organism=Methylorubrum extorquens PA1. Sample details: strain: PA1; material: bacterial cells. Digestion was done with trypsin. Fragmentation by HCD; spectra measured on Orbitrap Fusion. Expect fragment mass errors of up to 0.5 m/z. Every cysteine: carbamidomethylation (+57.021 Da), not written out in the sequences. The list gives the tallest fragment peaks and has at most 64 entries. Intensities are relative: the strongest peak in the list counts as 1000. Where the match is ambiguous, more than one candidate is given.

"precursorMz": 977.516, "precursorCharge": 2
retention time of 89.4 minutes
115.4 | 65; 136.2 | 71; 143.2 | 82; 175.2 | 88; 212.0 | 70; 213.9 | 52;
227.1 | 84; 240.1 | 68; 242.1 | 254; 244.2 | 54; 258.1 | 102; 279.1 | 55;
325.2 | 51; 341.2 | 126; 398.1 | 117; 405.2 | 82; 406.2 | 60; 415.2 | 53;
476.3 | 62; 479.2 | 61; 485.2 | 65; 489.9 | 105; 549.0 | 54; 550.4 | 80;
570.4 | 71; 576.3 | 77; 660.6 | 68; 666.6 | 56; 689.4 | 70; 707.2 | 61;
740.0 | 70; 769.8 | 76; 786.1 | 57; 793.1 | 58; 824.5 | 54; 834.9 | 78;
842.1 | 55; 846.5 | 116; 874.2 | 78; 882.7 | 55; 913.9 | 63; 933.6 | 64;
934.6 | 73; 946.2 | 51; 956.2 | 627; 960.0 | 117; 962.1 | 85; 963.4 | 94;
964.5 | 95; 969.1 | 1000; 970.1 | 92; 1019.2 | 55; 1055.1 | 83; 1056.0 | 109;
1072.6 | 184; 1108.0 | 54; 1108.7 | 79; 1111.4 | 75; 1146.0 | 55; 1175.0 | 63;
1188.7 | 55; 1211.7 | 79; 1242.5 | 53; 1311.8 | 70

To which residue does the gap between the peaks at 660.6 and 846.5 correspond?
The peaks are 185.9 apart, matching tryptophan (W) with residue mass 186.1.

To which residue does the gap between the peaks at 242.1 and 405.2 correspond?
The gap is 163.1, which matches tyrosine (Y), residue mass 163.1.

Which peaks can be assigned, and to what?
175.2 → y1+
660.6 → y6+
846.5 → y7+
1072.6 → y9+
740.0 → y12++
143.2 → b1+
242.1 → b2+
405.2 → b3+
476.3 → b4+
882.7 → b7+
1108.7 → b9+
258.1 → y2-H2O+
1211.7 → y10-NH3+
136.2 → Imm-Y

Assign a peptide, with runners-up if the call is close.
- (+43.01)-VVYAYSRPEWTALVTR, 0.85

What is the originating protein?
Putative aliphatic sulfonates-binding protein (KEC54_01430, A0AAX3WFX3), residues 105 to 120 (shared; other genes: 2).

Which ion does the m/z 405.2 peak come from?
m/z 405.2 is labelled b3+, which refers to the first 3 residues (VVY), charge 1+.

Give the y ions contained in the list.
y1, y6, y7, y9 and y12.